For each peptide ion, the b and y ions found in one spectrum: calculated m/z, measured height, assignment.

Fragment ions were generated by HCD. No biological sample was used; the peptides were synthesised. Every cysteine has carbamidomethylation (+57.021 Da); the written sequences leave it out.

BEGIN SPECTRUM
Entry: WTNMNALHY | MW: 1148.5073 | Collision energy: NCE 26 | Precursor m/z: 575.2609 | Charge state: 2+
#	mass	norm. int.	label
1	182.081	22	y1
2	288.134	33	b2
3	319.140	32	y2
4	402.177	9	b3
5	432.224	10	y3
6	482.221	2	y8++
7	484.724	4	b8++
8	503.261	12	y4
9	533.218	7	b4
10	617.304	27	y5
11	748.345	20	y6
12	862.388	100	y7
13	963.435	55	y8
END SPECTRUM

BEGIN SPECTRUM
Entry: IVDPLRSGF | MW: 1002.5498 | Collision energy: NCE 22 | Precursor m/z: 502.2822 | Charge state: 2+
#	mass	norm. int.	label
1	166.086	2	y1
2	213.160	57	b2
3	223.108	1	y2
4	310.140	1	y3
5	328.187	29	b3
6	338.692	8	y6++
7	396.206	13	y7++
8	419.743	1	b8++
9	425.239	1	b4
10	445.740	2	y8++
11	466.241	2	y4
12	538.324	1	b5
13	579.325	1	y5
14	676.378	46	y6
15	694.425	1	b6
16	781.457	1	b7
17	791.405	100	y7
18	838.478	1	b8
19	890.473	9	y8
END SPECTRUM

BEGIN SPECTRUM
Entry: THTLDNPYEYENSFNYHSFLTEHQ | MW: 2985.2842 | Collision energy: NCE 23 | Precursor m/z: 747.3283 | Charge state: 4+
#	mass	norm. int.	label
1	147.076	3	y1
2	239.114	4	b2
3	284.135	4	y2
4	340.162	3	b3
5	341.661	4	b6++
6	390.188	35	b7++
7	413.178	2	y3
8	471.719	14	b8++
9	499.738	2	y8++
10	514.226	3	y4
11	536.241	33	b9++
12	541.911	2	y13+++
13	568.273	5	b5
14	581.270	3	y9++
15	617.772	7	b10++
16	627.310	3	y5
17	638.291	6	y10++
18	639.280	20	y15+++
19	682.315	100	b6
20	711.826	14	y11++
21	739.315	5	b12++
22	755.341	21	y12++
23	768.999	15	y18+++
24	774.378	2	y6
25	779.368	6	b7
26	782.831	4	b13++
27	807.014	2	y19+++
28	812.363	52	y13++
29	861.410	5	y7
30	876.884	45	y14++
31	942.432	13	b8
32	958.416	91	y15++
33	998.469	5	y8
34	1022.937	89	y16++
35	1071.474	33	b9
36	1104.469	4	y17++
37	1152.995	2	y18++
38	1234.537	4	b10
END SPECTRUM

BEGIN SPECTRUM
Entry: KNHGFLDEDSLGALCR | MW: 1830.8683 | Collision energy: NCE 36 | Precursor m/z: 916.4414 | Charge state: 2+
#	mass	norm. int.	label
1	175.119	51	y1
2	380.204	21	b3
3	576.292	44	y5
4	776.408	100	y7
5	795.372	16	y14++
6	891.435	22	y8
7	1020.478	63	y9
8	1135.505	76	y10
9	1248.589	56	y11
10	1395.657	20	y12
11	1452.679	62	y13
END SPECTRUM

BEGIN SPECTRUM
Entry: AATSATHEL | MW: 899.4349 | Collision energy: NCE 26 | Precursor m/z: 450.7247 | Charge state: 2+
#	mass	norm. int.	label
1	132.102	6	y1
2	143.081	58	b2
3	244.129	17	b3
4	329.164	5	y6++
5	379.688	33	y7++
6	385.177	5	b8++
7	398.203	23	y3
8	499.251	27	y4
9	570.288	60	y5
10	657.320	85	y6
11	758.368	100	y7
12	769.348	7	b8
13	829.405	14	y8
END SPECTRUM

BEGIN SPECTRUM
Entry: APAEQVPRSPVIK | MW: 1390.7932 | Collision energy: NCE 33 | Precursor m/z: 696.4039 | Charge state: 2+
#	mass	norm. int.	label
1	147.113	47	y1
2	169.097	42	b2
3	240.134	22	b3
4	260.197	39	y2
5	359.265	1	y3
6	369.177	22	b4
7	425.233	1	b8++
8	448.290	1	y8++
9	456.318	8	y4
10	468.749	5	b9++
11	497.235	22	b5
12	512.319	6	y9++
13	517.275	12	b10++
14	543.350	5	y5
15	566.809	32	b11++
16	576.840	12	y10++
17	596.304	23	b6
18	612.359	13	y11++
19	623.351	13	b12++
20	660.885	70	y12++
21	693.357	1	b7
22	699.451	5	y6
23	796.504	100	y7
24	849.458	4	b8
25	895.572	28	y8
26	936.490	6	b9
27	1023.631	30	y9
28	1132.611	39	b11
29	1152.674	20	y10
30	1223.711	32	y11
31	1245.695	24	b12
32	1320.763	2	y12
END SPECTRUM

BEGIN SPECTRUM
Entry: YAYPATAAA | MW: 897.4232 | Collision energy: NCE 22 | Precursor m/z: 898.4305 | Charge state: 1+
#	mass	norm. int.	label
1	235.108	2	b2
2	333.177	2	y4
3	398.171	3	b3
4	495.224	2	b4
5	501.267	100	y6
6	566.261	12	b5
7	664.330	29	y7
8	667.309	20	b6
9	738.346	40	b7
10	809.383	42	b8
END SPECTRUM